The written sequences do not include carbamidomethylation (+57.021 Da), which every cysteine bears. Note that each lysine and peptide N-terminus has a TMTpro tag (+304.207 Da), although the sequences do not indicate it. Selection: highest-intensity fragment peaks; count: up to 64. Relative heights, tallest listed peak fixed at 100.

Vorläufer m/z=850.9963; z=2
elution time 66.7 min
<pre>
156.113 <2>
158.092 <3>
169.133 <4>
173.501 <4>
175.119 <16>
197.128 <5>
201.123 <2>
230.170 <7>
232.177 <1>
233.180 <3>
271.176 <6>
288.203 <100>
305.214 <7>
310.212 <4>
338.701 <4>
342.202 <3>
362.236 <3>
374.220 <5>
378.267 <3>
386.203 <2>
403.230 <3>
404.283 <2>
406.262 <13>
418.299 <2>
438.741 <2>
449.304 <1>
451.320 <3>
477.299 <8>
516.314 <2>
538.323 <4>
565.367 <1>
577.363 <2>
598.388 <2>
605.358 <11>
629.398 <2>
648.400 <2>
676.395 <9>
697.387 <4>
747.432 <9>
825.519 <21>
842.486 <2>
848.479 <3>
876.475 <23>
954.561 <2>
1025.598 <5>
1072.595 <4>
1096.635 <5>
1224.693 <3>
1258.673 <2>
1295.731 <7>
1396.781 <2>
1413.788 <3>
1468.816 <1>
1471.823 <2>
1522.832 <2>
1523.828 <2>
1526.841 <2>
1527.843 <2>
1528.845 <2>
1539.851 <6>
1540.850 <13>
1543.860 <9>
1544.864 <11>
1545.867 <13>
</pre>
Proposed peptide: TAQAAEPVILDLR (99%)
Modifications: only the fixed ones; Mass error: -0.8 ppm; Bond coverage: 11 of 12; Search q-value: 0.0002; Protein match: Disabled homolog 1 (Dab1, Q8CJH2); Taxon: Rattus norvegicus; Precursor neutral mass: 1699.978 Da; Residues whose order the peaks leave open: P7-V8
Peak annotations:
<pre>
156.113 <2> ?
158.092 <3> y1-NH3
169.133 <4> int(PV-CO)
173.501 <4> ?
175.119 <16> y1
197.128 <5> int(PV)
201.123 <2> ?
230.170 <7> ?
232.177 <1> ?
233.180 <3> ?
271.176 <6> y2-NH3
288.203 <100> y2
305.214 <7> cleaved tag
310.212 <4> int(PVI)
338.701 <4> ?
342.202 <3> int(ILD)
362.236 <3> ?
374.220 <5> ?
378.267 <3> a1
386.203 <2> y3-NH3
403.230 <3> y3
404.283 <2> ?
406.262 <13> b1
418.299 <2> ?
438.741 <2> ?
449.304 <1> a2
451.320 <3> ?
477.299 <8> b2
516.314 <2> y4
538.323 <4> int(PVILD)
565.367 <1> ?
577.363 <2> a3
598.388 <2> ?
605.358 <11> b3
629.398 <2> y5
648.400 <2> a4
676.395 <9> b4
697.387 <4> ?
747.432 <9> b5
825.519 <21> y7
842.486 <2> parent-NH3^2+
848.479 <3> a6
876.475 <23> b6
954.561 <2> y8
1025.598 <5> y9
1072.595 <4> b8
1096.635 <5> y10
1224.693 <3> y11
1258.673 <2> ?
1295.731 <7> y12
1396.781 <2> ?
1413.788 <3> b11
1468.816 <1> ?
1471.823 <2> ?
1522.832 <2> ?
1523.828 <2> ?
1526.841 <2> ?
1527.843 <2> ?
1528.845 <2> ?
1539.851 <6> ?
1540.850 <13> ?
1543.860 <9> ?
1544.864 <11> ?
1545.867 <13> ?
</pre>

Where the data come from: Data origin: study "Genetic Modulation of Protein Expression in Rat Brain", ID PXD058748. The sample originates from Rattus norvegicus. The sample: material: whole brain. The protease used was trypsin. Acquisition details: instrument Orbitrap Fusion, fragmentation HCD.